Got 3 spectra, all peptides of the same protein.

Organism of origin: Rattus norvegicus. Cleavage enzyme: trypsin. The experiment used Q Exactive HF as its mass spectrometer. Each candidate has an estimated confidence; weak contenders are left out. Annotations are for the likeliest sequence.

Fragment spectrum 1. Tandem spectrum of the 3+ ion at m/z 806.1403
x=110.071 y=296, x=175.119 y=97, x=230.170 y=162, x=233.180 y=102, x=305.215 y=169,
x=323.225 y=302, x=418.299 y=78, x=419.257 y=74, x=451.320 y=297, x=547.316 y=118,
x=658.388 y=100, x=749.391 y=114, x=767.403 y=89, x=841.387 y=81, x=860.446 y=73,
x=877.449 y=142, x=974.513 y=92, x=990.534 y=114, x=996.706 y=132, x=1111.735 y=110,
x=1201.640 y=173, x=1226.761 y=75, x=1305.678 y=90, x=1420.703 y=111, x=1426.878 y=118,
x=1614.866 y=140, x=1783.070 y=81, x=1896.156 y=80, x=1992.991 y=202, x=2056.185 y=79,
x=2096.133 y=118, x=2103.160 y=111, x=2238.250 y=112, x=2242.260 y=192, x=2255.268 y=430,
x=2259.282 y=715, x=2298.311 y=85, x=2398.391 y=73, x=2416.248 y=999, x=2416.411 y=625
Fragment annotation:
305.215 → cleaved tag
419.257 → b1
451.320 → y1
547.316 → b2
749.391 → b3
877.449 → b4
990.534 → b5
996.706 → y3
1111.735 → y4
1226.761 → y5
1305.678 → b8
1420.703 → b9
1426.878 → y7
2416.411 → parent
Match: [TMTpro]-NQW[Oxidation]QLSLDDLK[TMTpro]K[TMTpro] (very likely)

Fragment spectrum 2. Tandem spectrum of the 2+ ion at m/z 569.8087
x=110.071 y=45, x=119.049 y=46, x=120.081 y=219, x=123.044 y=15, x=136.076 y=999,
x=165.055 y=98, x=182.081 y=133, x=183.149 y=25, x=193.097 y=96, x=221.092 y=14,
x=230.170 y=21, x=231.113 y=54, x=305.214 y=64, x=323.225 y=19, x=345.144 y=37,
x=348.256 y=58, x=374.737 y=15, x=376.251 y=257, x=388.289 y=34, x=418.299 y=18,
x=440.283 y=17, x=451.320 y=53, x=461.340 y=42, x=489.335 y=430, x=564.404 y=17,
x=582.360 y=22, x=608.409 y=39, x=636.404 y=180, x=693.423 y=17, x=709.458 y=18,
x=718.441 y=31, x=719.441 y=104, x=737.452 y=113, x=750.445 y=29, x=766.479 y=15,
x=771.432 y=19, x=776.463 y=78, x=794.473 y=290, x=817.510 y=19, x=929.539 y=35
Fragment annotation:
120.081 → imm F
136.076 → imm Y
182.081 → y1
193.097 → internal GY-CO
221.092 → internal GY
305.214 → cleaved tag
345.144 → y2
348.256 → a1
376.251 → b1
461.340 → a2
489.335 → b2
608.409 → a3
636.404 → b3
709.458 → a4
719.441 → b4-H2O
737.452 → b4
766.479 → a5
776.463 → b5-H2O
794.473 → b5
Match: [TMTpro]-AIFTGYY (near certain)

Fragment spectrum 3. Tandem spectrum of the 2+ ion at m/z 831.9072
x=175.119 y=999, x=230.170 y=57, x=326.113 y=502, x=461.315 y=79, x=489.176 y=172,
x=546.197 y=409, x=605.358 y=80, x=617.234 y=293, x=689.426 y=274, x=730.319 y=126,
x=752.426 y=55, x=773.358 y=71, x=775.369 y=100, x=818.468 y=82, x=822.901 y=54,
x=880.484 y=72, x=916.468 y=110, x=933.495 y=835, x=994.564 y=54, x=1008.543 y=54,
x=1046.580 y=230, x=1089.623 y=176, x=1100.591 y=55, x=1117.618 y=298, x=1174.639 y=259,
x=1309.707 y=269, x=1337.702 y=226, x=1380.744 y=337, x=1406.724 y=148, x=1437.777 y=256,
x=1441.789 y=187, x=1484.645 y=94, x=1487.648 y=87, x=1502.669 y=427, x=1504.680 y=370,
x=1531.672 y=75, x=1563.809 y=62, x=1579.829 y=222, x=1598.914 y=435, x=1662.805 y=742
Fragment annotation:
175.119 → y1
326.113 → y2
461.315 → b1
489.176 → y3
546.197 → y4
617.234 → y5
689.426 → b3
730.319 → y6
818.468 → b4
822.901 → parent-H2O^2
916.468 → b5-NH3
933.495 → b5
1046.580 → b6
1089.623 → a7
1100.591 → b7-NH3
1117.618 → b7
1174.639 → b8
1309.707 → a9
1337.702 → b9
1662.805 → parent
Match: [TMTpro]-RLDEDLAGYC[Trioxidation]R (very likely)

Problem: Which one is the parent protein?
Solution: 2',3'-cyclic-nucleotide 3'-phosphodiesterase (Cnp, P13233).

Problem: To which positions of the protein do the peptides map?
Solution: RLDEDLAGYCR (102-112), NQWQLSLDDLKK (164-175), AIFTGYY (391-397).

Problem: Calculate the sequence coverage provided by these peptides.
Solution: Coverage 7% (30/420 residues).